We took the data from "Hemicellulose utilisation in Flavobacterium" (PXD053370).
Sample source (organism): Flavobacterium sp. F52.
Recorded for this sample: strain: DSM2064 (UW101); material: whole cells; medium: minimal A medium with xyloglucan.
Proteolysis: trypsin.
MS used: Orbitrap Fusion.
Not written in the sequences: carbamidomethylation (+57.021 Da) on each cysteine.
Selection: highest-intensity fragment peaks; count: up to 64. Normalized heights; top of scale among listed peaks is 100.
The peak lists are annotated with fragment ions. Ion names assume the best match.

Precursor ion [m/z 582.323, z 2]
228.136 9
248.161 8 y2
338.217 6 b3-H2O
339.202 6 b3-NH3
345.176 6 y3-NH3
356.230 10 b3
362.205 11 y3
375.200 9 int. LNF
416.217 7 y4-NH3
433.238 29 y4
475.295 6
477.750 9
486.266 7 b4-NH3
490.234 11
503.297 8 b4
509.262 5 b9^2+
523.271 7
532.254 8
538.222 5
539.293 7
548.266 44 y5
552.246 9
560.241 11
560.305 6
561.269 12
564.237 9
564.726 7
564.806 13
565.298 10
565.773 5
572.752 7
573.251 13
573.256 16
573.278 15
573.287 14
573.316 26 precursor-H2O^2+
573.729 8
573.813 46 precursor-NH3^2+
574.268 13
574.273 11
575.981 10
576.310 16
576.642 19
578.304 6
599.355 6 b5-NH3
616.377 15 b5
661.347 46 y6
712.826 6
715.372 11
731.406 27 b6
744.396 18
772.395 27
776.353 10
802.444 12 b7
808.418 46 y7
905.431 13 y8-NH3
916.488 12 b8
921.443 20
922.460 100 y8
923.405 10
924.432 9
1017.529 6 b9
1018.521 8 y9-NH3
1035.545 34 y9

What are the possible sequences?
1. KLNFIDANTK | 0.99